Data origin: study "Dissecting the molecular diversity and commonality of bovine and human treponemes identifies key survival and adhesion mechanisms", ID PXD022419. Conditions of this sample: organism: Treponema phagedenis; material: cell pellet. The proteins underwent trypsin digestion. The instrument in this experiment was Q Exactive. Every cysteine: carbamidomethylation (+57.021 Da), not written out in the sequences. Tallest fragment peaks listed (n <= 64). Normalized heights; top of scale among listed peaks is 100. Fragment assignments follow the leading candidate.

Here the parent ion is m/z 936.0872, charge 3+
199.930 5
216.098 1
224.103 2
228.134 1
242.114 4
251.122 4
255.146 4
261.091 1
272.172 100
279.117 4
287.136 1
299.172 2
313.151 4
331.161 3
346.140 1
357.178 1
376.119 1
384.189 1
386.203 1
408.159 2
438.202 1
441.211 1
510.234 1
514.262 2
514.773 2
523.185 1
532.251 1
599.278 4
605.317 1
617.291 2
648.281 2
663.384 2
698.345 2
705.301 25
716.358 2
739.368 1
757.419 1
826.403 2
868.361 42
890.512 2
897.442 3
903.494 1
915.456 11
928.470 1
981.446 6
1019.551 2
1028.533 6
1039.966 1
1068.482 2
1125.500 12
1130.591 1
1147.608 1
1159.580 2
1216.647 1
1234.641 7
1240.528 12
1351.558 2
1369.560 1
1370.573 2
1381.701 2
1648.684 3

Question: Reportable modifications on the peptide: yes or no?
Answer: No.

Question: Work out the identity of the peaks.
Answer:
- 272.172: y2
- 648.281: y5
- 705.301: y6
- 868.361: y7
- 981.446: y8
- 1068.482: y9
- 1125.500: y10
- 1240.528: y11
- 1369.560: y12
- 331.161: b4
- 617.291: b8
- 716.358: b9
- 915.456: b11
- 1028.533: b12
- 1159.580: b13
- 255.146: y2-NH3
- 1351.558: y12-H2O
- 242.114: b3-H2O
- 313.151: b4-H2O
- 384.189: b5-H2O
- 599.278: b8-H2O
- 698.345: b9-H2O
- 826.403: b10-H2O
- 897.442: b11-H2O
- 216.098: int ASG
- 228.134: int VQ
- 251.122: int MF-CO
- 261.091: int ME
- 279.117: int MF
- 287.136: int AASG
- 299.172: int AVQ
- 376.119: int MED
- 408.159: int FME
- 523.185: int FMED
- 1370.573: y12 isotope

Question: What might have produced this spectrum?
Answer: ASTAASGAVQAIMFMEDGSIYGTCDPR
P(correct): 99%
Other possibilities: none close

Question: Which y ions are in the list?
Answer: y2, y5, y6, y7, y8, y9, y10, y11 and y12.